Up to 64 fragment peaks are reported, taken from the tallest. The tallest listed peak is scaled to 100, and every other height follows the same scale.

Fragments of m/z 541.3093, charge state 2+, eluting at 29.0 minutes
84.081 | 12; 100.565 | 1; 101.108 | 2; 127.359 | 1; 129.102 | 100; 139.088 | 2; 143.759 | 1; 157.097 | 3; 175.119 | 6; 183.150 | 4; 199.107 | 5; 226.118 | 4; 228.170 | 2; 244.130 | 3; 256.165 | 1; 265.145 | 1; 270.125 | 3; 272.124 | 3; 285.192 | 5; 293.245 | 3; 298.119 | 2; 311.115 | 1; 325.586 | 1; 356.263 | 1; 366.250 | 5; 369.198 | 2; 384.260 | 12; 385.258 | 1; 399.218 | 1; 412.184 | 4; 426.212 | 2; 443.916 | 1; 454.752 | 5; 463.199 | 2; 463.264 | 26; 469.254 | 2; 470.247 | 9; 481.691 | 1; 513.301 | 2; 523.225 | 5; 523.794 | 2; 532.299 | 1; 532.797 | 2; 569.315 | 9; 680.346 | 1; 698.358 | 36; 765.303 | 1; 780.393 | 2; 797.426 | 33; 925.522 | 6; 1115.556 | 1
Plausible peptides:
1. GVKVEVTH[Carbamidomethyl]R (fairly high, 90%)
Elemental formula: C46H80N16O14 | Precursor mass error: +0.1 ppm | Matched intensity: 84% | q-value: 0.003 | Observed mass: 1080.604 Da | Residues whose order the peaks leave open: G1-V2
Interpreted peaks: 84.081 (K-NH3 immonium); 101.108 (K immonium); 129.102 (a2); 139.088 (b2-H2O); 157.097 (b2); 175.119 (y1); 228.170 (VK internal); 285.192 (b3); 356.263 (a4); 366.250 (b4-H2O); 369.198 (y2); 384.260 (b4); 399.218 (y6++); 454.752 (y7-NH3++); 463.264 (y7++); 470.247 (y3); 513.301 (b5); 532.299 (p-H2O++); 532.797 (p-NH3++); 569.315 (y4); 680.346 (y5-H2O); 698.358 (y5); 780.393 (y6-NH3); 797.426 (y6); 925.522 (y7)

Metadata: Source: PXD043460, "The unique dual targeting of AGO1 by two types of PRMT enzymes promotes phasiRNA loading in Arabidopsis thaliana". The sample was sourced from Arabidopsis thaliana. The sample: extract: in-gel trypsin digest. The protease here was trypsin. For these measurements the instrument was Q Exactive.